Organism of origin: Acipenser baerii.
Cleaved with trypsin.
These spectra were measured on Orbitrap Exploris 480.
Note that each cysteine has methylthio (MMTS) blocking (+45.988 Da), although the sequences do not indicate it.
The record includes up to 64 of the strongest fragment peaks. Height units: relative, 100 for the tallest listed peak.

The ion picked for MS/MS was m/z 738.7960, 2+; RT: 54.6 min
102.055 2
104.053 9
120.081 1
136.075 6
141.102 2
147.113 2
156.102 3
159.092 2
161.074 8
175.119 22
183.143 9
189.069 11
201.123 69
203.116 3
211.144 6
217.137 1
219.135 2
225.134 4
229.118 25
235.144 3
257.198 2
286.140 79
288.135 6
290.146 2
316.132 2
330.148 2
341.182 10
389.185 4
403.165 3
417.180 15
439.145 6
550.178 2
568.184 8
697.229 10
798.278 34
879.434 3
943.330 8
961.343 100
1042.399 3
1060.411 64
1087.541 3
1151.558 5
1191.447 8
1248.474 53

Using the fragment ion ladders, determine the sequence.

Precursor at m/z 738.7960 and 2+, hence neutral mass 1475.577 Da.

Reading the y ions from the C-terminus, with water plus a proton (19.018) as the start:
y1 175.119: +156.101 = R
y2 290.146: +115.027 = D
y3 439.145: +148.999 = C(+45.99)
y4 568.184: +129.039 = tentatively E
y5 697.229: +129.045 = E
y6 798.278: +101.049 = T
y7 961.343: +163.065 = Y
y8 1060.411: +99.068 = V
y9 1191.447: +131.036 = M
y10 1248.474: +57.027 = G
From the final y ion to the whole peptide (MH+): 228.11 = a gap, perhaps D + L/I, or E + V, or M + P

The b ions, taken from the N-terminus, build up from a proton (1.007):
b2 229.118: +228.111 = a gap, perhaps D + L/I, or E + V, or M + P
b3 286.140: +57.022 = G
b4 417.180: +131.040 = M

Reading, N- to C-terminus: [gap 228.111]GMVYTE[gap 129.039]CDR (unresolved stretches are given as masses).

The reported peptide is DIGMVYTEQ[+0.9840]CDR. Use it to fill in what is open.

DI weighs 228.111, for the gap of 228.111.
Q[+0.9840] weighs 129.043, for the gap of 129.039.
Peptide mass: 1475.573 Da (calculated).

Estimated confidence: 0.99
Interpreted peaks: {"102.06": "immonium E", "104.05": "immonium M", "136.08": "immonium Y", "161.07": "int(GM-CO)", "175.12": "y1", "189.07": "int(GM)", "201.12": "a2", "229.12": "b2", "286.14": "b3", "288.14": "int(GMV)", "290.15": "y2", "389.19": "a4", "417.18": "b4", "439.15": "y3", "550.18": "y4-H2O", "568.18": "y4", "697.23": "y5", "798.28": "y6", "943.33": "y7-H2O", "961.34": "y7", "1042.40": "y8-H2O", "1060.41": "y8", "1191.45": "y9", "1248.47": "y10"}